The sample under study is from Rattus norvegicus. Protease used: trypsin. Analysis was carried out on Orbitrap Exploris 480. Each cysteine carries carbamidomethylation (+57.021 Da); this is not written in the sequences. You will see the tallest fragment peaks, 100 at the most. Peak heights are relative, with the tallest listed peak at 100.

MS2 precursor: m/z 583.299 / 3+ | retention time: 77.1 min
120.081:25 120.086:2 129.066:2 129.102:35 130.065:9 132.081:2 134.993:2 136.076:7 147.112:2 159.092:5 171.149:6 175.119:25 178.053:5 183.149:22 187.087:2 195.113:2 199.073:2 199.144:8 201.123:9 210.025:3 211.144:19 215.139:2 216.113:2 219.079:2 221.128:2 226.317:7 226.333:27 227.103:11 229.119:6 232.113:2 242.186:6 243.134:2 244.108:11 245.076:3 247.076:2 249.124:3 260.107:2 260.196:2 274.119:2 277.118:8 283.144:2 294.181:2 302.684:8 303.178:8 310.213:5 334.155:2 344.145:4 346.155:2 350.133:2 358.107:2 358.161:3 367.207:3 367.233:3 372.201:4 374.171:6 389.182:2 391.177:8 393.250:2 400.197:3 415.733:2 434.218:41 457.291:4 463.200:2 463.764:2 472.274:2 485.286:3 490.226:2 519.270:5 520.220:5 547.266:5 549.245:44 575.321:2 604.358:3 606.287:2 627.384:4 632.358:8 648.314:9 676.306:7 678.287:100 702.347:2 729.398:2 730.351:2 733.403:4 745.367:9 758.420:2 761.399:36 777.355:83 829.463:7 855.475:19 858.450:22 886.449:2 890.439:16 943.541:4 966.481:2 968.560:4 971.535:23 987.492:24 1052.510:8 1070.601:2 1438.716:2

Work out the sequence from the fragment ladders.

Precursor m/z = 583.299, charge = 3+, neutral mass = 1746.875 Da.

y series, C-terminal end first, starting from the mass of water plus a proton (19.018):
y1 175.119: +156.101 = R
y2 303.178: +128.059 = Q
y3 434.218: +131.040 = M
y4 549.245: +115.027 = D
y5 678.287: +129.042 = E
y6 777.355: +99.068 = V
y7 890.439: +113.084 = L/I
y8 987.492: +97.053 = P
Step from the last y ion to MH+: 760.39 = residues not identified by this step

b series, read from the N-terminus, starting from a proton (1.007):
b2 242.186: +241.179 = a gap, perhaps K + L/I
b4 485.286: +243.100 = a gap, perhaps D + Q, or E + N, or G + W
b5 632.358: +147.072 = F
b6 761.399: +129.041 = E
b7 858.450: +97.051 = P
b8 971.535: +113.085 = L/I
b9 1070.601: +99.066 = V

These singly charged ions give only part of the sequence: [241.179][243.100]FEPLVEDMQR. Any L could be I.

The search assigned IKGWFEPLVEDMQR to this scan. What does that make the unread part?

241.179: IK, 241.179 by calculation
243.100: GW, 243.101 by calculation
Its calculated mass is 1746.876 Da, and the precursor gives 1746.875.

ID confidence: firm
Annotation: 120.08: Imm-F, 159.09: Imm-W, 175.12: y1, 183.15: internal PL-CO, 201.12: internal VE-CO, 211.14: internal PL, 216.11: internal GW-CO, 219.08: internal DM-CO, 227.10: internal EP, 229.12: internal VE, 232.11: internal MQ-CO, 242.19: b2, 244.11: internal GW, 245.08: internal ED, 247.08: internal DM, 249.12: internal FE-CO, 260.11: internal MQ, 277.12: internal FE, 303.18: y2, 310.21: internal PLV, 334.16: internal WF, 344.15: internal VED, 372.20: b6-H2O²⁺, 374.17: internal FEP, 389.18: y6²⁺, 391.18: internal GWF, 434.22: y3, 457.29: a4, 463.20: internal WFE, 485.29: b4, 519.27: internal KGWF, 520.22: internal GWFE, 549.25: y4, 604.36: a5, 632.36: b5, 678.29: y5, 733.40: a6, 761.40: b6, 777.36: y6, 858.45: b7, 890.44: y7, 943.54: a8, 971.54: b8, 987.49: y8, 1070.60: b9
Probable co-eluting peptide: VVLPMELPIR/2 at m/z 583.85, with 199.14: b2, 627.38: y5, 758.42: y6, 855.48: y7, 968.56: y8